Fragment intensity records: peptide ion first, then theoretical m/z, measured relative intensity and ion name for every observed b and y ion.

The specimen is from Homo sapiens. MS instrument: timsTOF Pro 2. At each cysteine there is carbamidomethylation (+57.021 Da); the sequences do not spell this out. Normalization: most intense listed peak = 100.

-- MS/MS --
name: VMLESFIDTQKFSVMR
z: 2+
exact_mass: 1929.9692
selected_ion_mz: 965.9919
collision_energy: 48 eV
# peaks
306.159   61 [y2], 344.200   64 [b3], 405.228   100 [y3]
473.243   35 [b4], 492.260   77 [y4], 560.275   48 [b5]
639.328   54 [y5], 707.343   56 [b6], 767.423   49 [y6]
820.427   33 [b7], 895.482   55 [y7], 935.454   44 [b8]
996.530   69 [y8], 1036.502   23 [b9], 1111.556   43 [y9]
1224.641   73 [y10], 1371.709   34 [y11], 1439.724   22 [b12]
1458.741   49 [y12], 1587.784   19 [y13]

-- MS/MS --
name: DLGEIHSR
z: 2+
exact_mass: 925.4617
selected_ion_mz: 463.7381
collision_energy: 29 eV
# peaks
229.118   41 [b2], 262.151   44 [y2], 286.140   25 [b3]
399.210   15 [y3], 512.294   49 [y4], 641.337   47 [y5]
698.358   100 [y6]

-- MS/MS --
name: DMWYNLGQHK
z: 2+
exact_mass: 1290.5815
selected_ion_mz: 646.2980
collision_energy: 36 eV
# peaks
412.230   44 [y3], 433.154   61 [b3], 469.252   71 [y4]
582.336   63 [y5], 596.217   79 [b4], 696.379   71 [y6]
823.344   51 [b6], 859.442   98 [y7], 880.366   65 [b7]
1045.521   48 [y8], 1145.483   100 [b9]

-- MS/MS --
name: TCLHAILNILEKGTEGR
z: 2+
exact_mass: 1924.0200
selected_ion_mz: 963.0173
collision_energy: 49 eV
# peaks
696.350   100 [b6], 776.390   29 [y7], 889.474   44 [y8]
923.477   27 [b8], 1116.601   17 [y10], 1413.806   43 [y13]

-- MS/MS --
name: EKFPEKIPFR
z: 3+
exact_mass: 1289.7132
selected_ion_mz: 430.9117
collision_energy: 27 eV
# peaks
258.145   53 [b2], 322.187   40 [y2], 405.213   82 [b3]
419.240   53 [y3], 443.761   100 [y7 2+], 532.324   63 [y4]
759.404   67 [b6]

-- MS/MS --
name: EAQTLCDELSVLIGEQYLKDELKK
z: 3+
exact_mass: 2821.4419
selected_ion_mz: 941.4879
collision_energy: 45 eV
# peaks
430.193   40 [b4], 517.334   46 [y4], 543.277   58 [b5]
582.835   16 [y9 2+], 632.361   50 [y5], 818.335   57 [b7]
873.540   39 [y7], 882.001   100 [y15 2+], 1003.064   59 [y17 2+]
1060.578   68 [y18 2+], 1140.593   73 [y19 2+], 1164.662   41 [y9]
1197.135   61 [y20 2+], 1247.659   62 [y21 2+], 1293.705   7 [y10]
1311.688   41 [y22 2+], 1350.726   34 [y11], 1463.810   16 [y12]
1675.963   38 [y14]

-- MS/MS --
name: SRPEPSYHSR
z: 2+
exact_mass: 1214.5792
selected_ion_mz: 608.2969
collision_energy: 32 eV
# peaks
244.140   100 [b2], 470.236   77 [b4], 562.273   98 [y4]
649.305   88 [y5], 654.321   62 [b6], 746.358   67 [y6]
817.384   64 [b7], 972.453   91 [y8]

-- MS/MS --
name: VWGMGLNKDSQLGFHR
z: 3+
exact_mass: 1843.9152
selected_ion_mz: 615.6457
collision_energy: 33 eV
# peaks
286.155   24 [b2], 312.178   26 [y2], 343.176   31 [b3]
474.217   23 [b4], 516.268   52 [y4], 544.763   66 [b10 2+]
601.307   38 [y10 2+], 629.352   23 [y5], 657.849   43 [y11 2+]
686.360   78 [y12 2+], 751.880   9 [y13 2+], 757.410   25 [y6]
758.365   71 [b7], 780.391   100 [y14 2+], 844.442   22 [y7]
873.431   28 [y15 2+], 959.469   30 [y8], 1087.564   36 [y9]
1088.519   40 [b10], 1201.607   21 [y10], 1216.578   6 [b11]
1371.713   23 [y12]

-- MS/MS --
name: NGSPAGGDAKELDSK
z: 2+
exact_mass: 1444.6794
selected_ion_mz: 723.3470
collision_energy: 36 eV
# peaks
719.393   100 [y6], 790.430   33 [y7], 905.457   72 [y8]
1019.500   68 [y10], 1187.590   40 [y12], 1212.549   85 [b13]

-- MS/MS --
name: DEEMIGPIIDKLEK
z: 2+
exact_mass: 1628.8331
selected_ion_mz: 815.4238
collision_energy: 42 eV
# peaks
245.077   39 [b2], 374.119   36 [b3], 505.160   42 [b4]
517.334   41 [y4], 618.244   47 [b5], 632.361   44 [y5]
675.265   32 [b6], 955.582   27 [y8], 1012.604   100 [y9]
1125.688   5 [y10]

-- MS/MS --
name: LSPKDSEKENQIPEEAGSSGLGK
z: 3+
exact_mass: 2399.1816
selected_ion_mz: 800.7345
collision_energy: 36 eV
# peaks
516.254   67 [y11 2+], 541.298   77 [b5], 605.325   77 [y7]
676.362   45 [y8], 685.352   37 [b12 2+], 733.878   87 [b13 2+]
758.368   48 [y15 2+], 805.405   89 [y9], 886.937   100 [y17 2+]
1031.500   74 [y11], 1144.584   44 [y12]

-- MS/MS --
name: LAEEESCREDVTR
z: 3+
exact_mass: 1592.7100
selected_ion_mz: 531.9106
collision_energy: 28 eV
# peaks
314.171   39 [b3], 375.235   24 [y3], 388.206   45 [y6 2+]
443.214   24 [b4], 468.222   32 [y7 2+], 490.262   22 [y4]
511.738   19 [y8 2+], 576.259   31 [y9 2+], 619.305   15 [y5]
640.780   42 [y10 2+], 705.302   100 [y11 2+], 740.820   57 [y12 2+]